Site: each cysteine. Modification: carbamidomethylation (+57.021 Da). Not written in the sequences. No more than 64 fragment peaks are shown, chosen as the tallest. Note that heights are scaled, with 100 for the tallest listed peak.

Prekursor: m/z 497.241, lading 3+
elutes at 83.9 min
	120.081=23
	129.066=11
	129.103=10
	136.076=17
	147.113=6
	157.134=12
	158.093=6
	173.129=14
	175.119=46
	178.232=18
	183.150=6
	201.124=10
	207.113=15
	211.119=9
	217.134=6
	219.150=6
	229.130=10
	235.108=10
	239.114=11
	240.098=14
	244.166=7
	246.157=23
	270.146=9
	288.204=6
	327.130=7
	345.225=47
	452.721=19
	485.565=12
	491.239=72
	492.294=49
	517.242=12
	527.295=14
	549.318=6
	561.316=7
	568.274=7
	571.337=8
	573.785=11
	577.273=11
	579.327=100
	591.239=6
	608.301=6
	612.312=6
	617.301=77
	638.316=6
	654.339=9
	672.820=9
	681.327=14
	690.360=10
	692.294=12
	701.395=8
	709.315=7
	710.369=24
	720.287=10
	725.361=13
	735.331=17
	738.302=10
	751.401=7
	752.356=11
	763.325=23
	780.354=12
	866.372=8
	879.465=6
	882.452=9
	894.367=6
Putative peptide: QQSLETAMSFVAR + a sodium ion in place of a proton (+21.982 Da) (site open)
Confidence: fairly confident
Taxon: Homo sapiens
Measured neutral mass: 1488.701 Da
Assigned peaks:
	120.081=23 = F immonium
	129.066=11 = ?
	129.103=10 = ?
	136.076=17 = ?
	147.113=6 = ?
	157.134=12 = ?
	158.093=6 = y(1)-NH3+
	173.129=14 = int. SL-CO
	175.119=46 = y(1)+
	178.232=18 = ?
	183.150=6 = ?
	201.124=10 = int. SL
	207.113=15 = int. SF-CO
	211.119=9 = ?
	217.134=6 = ?
	219.150=6 = ?
	229.130=10 = a(2)+
	235.108=10 = int. SF
	239.114=11 = b(2)-H2O+
	240.098=14 = b(2)-NH3+
	244.166=7 = ?
	246.157=23 = y(2)+
	270.146=9 = ?
	288.204=6 = ?
	327.130=7 = b(3)-NH3+
	345.225=47 = y(3)+
	452.721=19 = ?
	485.565=12 = ?
	491.239=72 = precursor-H2O+++
	492.294=49 = y(4)+
	517.242=12 = y(9)++
	527.295=14 = ?
	549.318=6 = ?
	561.316=7 = y(5)-H2O+
	568.274=7 = ?
	571.337=8 = ?
	573.785=11 = y(10)++
	577.273=11 = ?
	579.327=100 = y(5)+
	591.239=6 = b(5)-NH3+
	608.301=6 = y(11)-H2O++
	612.312=6 = ?
	617.301=77 = y(11)++
	638.316=6 = ?
	654.339=9 = ?
	672.820=9 = y(12)-NH3++
	681.327=14 = y(12)++
	690.360=10 = ?
	692.294=12 = b(6)-NH3+
	701.395=8 = ?
	709.315=7 = b(6)+
	710.369=24 = y(6)+
	720.287=10 = ?
	725.361=13 = ?
	735.331=17 = ?
	738.302=10 = ?
	751.401=7 = ?
	752.356=11 = a(7)+
	763.325=23 = b(7)-NH3+
	780.354=12 = b(7)+
	866.372=8 = ?
	879.465=6 = ?
	882.452=9 = y(8)+
	894.367=6 = b(8)-NH3+

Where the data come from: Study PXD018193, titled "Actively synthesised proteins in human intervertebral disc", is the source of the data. Sample: Homo sapiens. Digestion was done with trypsin. The fragmentation method was HCD, and the measurements were made on Orbitrap Fusion Lumos.